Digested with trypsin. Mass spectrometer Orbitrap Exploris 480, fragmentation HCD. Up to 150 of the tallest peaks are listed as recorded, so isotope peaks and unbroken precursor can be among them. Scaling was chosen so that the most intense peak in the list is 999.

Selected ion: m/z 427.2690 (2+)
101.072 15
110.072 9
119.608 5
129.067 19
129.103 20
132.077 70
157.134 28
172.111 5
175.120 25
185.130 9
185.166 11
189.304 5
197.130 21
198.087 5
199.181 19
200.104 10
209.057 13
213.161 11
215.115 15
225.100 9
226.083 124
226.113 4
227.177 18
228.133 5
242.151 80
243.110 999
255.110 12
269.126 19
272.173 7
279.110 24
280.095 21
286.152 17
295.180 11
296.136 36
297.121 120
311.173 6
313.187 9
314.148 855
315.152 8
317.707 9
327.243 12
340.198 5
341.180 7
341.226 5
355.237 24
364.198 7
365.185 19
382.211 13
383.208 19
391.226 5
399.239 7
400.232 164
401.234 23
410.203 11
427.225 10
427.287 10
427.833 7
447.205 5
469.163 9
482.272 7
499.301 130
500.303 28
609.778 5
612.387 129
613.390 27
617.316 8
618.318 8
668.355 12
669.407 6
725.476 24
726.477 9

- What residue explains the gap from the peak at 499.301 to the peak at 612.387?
  The observed gap, 113.086, agrees with the residue mass of leucine or isoleucine (L/I), 113.084.

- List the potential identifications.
  1. GALLVPQR (prob. 0.99)

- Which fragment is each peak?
  101.07 a2 | 129.07 b2 | 175.12 y1 | 242.15 b3 | 286.15 y2-NH3 | 327.24 a4 | 355.24 b4 | 383.21 y3-NH3 | 400.23 y3 | 401.23 y3 13C | 482.27 y4-NH3 | 499.30 y4 | 500.30 y4 13C | 612.39 y5 | 613.39 y5 13C | 725.48 y6 | 726.48 y6 13C

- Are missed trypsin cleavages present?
  None.

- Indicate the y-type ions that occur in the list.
  y1, y3, y4, y5 and y6.